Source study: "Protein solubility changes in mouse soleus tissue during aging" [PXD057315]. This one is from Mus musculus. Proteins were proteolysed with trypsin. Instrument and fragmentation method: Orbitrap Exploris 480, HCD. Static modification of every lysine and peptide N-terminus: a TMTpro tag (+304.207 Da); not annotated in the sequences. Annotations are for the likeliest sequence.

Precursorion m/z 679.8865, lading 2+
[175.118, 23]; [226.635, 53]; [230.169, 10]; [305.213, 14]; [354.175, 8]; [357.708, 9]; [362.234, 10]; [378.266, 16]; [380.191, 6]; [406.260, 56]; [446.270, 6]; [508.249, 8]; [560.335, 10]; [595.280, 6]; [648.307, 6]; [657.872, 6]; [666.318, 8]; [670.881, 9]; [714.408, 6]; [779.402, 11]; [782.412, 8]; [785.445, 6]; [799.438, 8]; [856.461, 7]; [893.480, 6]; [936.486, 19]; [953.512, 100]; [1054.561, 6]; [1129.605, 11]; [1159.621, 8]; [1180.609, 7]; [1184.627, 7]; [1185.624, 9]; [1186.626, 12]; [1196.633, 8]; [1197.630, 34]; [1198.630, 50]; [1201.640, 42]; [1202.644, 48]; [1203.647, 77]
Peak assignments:
mz,ion
175.118,y1
305.213,tag ion
354.175,PGAQ internal
378.266,a1
380.191,PGPGA internal
406.260,b1
446.270,y4
508.249,PGPGAQ internal
560.335,b3
670.881,precursor-H2O 2+
714.408,b5
782.412,y8-NH3
785.445,b6
799.438,y8
856.461,y9
936.486,y10-NH3
953.512,y10
Candidate: TPGPGAQSALR, probability 0.99
Mods: only the fixed ones; Chemical formula: C52[13C]7H100N16[15N]2O18; Precursor error: -4.0 ppm; Source protein: Small ribosomal subunit protein uS11 (Rps14, P62264); Residues: 107-117; Precursor neutral mass: 1357.758 Da; Stretches of unproven order: P4-G5, S8-L10